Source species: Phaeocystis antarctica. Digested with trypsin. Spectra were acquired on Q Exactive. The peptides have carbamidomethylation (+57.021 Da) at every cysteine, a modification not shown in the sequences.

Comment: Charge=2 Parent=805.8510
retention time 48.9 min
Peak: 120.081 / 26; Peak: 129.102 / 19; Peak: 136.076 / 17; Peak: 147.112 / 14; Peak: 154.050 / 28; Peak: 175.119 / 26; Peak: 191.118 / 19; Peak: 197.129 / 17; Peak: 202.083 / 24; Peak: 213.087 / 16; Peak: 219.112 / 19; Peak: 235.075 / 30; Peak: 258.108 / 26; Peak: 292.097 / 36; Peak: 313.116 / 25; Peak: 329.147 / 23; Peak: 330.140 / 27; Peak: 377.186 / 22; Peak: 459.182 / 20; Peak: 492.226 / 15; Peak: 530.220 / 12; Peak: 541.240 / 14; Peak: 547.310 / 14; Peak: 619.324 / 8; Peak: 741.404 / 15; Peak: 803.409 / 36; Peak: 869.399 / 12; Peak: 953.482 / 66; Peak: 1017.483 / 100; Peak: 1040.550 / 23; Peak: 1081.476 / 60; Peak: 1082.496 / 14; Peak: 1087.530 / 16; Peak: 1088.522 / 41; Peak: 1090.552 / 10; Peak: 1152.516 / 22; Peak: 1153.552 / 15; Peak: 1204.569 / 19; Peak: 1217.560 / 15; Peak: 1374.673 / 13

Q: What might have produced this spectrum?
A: {"SNQEAPDWLM[Oxidation]TM[Oxidation]R": 0.99}

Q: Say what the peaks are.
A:
| m/z | ion |
|---|---|
| 175.119 | y1 |
| 202.083 | b2 |
| 313.116 | b3-NH3 |
| 329.147 | internal QEA |
| 330.140 | b3 |
| 459.182 | b4 |
| 530.220 | b5 |
| 541.240 | y8^2 |
| 619.324 | y5-CH4SO |
| 869.399 | y6 |
| 1017.483 | y8-CH4SO |
| 1081.476 | y8 |
| 1088.522 | y9-CH4SO |
| 1152.516 | y9 |
| 1217.560 | y10-CH4SO |

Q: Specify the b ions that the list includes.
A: b2, b3, b4 and b5.

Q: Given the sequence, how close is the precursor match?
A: We calculate m/z 805.8505, so the error is +0.6 ppm.

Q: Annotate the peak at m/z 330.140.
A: The annotation at m/z 330.140 is b3, which stands for the first 3 residues (SNQ), charge 1+.

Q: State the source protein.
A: RNA helicase (PANT1444_LOCUS19039, A0A7S0NDV5), residues 451 to 463; number of other genes with the same peptide: 1.